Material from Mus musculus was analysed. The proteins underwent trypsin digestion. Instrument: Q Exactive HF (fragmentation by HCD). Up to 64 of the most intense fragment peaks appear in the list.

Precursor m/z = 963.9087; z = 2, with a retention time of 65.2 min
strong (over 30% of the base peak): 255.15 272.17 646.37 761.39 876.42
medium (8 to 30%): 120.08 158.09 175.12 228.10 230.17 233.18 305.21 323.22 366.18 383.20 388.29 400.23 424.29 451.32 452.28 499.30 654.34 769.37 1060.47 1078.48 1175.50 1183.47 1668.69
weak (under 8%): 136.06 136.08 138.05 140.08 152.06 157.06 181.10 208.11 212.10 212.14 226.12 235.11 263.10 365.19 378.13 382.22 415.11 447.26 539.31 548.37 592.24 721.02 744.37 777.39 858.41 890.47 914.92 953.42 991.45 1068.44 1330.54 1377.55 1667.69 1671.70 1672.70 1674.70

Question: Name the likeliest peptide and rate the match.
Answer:
  [+304.2071]-FSDDS[+79.9663]DDDFVQPR (prob. 99%)

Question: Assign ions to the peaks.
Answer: {"y1": 175.12, "y2": 272.17, "y3": 400.23, "y4": 499.30, "y5": 646.37, "y6": 761.39, "y7": 876.42, "y8": 991.45, "b1": 452.28, "b2": 539.31, "b3": 654.34, "b4": 769.37, "y1-NH3": 158.09, "y2-NH3": 255.15, "y3-H2O": 382.22, "y3-NH3": 383.20, "y6-NH3": 744.37, "y7-H2O": 858.41, "y9-H3PO4": 1060.47, "y10-H3PO4": 1175.50, "y12-H3PO4": 1377.55, "b6-H3PO4": 953.42, "b7-H3PO4": 1068.44, "b8-H3PO4": 1183.47, "b9-H3PO4": 1330.54, "a1": 424.29, "prec-H3PO4^2": 914.92, "internal QP": 226.12, "internal DF-CO": 235.11, "internal DF": 263.10, "internal DDF": 378.13, "immonium F": 120.08, "cleaved tag": 305.21}

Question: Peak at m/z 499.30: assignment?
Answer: Ion: y4. m/z: 499.30. Corresponds to the last 4 residues (VQPR), charge 1+.